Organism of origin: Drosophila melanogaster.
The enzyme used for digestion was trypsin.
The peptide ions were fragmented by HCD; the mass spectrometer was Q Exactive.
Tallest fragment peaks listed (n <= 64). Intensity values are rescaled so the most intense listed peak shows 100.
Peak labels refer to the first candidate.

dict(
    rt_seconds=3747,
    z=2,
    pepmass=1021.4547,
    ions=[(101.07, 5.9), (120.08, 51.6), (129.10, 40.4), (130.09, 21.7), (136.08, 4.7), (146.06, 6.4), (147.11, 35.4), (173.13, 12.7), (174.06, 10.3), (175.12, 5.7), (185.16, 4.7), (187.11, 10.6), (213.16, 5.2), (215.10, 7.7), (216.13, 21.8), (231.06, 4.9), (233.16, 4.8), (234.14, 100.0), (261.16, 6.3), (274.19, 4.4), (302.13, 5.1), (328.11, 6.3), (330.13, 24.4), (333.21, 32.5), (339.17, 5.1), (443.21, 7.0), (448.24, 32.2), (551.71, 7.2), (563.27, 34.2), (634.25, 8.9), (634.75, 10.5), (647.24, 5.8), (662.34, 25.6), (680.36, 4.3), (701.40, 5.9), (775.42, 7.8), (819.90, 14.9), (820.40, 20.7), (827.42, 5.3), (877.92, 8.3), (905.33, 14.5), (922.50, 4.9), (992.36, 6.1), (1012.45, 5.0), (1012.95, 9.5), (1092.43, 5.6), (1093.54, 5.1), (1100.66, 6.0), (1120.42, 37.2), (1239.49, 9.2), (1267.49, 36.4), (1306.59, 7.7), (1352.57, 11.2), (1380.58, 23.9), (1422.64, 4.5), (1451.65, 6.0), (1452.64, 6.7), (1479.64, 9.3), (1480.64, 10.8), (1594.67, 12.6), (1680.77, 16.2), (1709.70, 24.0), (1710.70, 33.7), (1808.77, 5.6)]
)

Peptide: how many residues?
17 residues in total.

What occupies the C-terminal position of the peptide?
K, lysine.

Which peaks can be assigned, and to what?
147.11: y1; 234.14: y2; 333.21: y3; 448.24: y4; 563.27: y5; 662.34: y6; 775.42: y7; 922.50: y8; 819.90: y14++; 174.06: b1; 647.24: b5; 905.33: b7; 992.36: b8; 1120.42: b9; 1267.49: b10; 634.25: b10++; 1380.58: b11; 1479.64: b12; 1594.67: b13; 1709.70: b14; 1808.77: b15; 129.10: y1-H2O; 130.09: y1-NH3; 216.13: y2-H2O; 551.71: b9-H2O++; 146.06: a1; 1092.43: a9; 1239.49: a10; 1352.57: a11; 1451.65: a12; 1012.45: precursor-H2O++; 1012.95: precursor-NH3++; 185.16: internal-IV-CO; 187.11: internal-VS; 213.16: internal-IV; 215.10: internal-VD; 231.06: internal-DD; 233.16: internal-FI-CO; 261.16: internal-FI; 302.13: internal-DVS; 330.13: internal-VDD; 443.21: internal-IVDD; 101.07: Imm-Q; 120.08: Imm-F; 634.75: b10++ M+1; 820.40: y14++ M+1; 1452.64: a12 M+1; 1480.64: b12 M+1; 1710.70: b14 M+1

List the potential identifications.
1. (ac)-MDDSREESQFIVDDVSK - 99%

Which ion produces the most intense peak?
At m/z 234.14: y2, corresponding to the last 2 residues (SK), charge 1+.

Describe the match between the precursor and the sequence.
The m/z calculates to 1021.4546, so the error is +0.1 ppm.

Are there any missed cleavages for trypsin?
The chain stayed uncut after R5, which makes 1.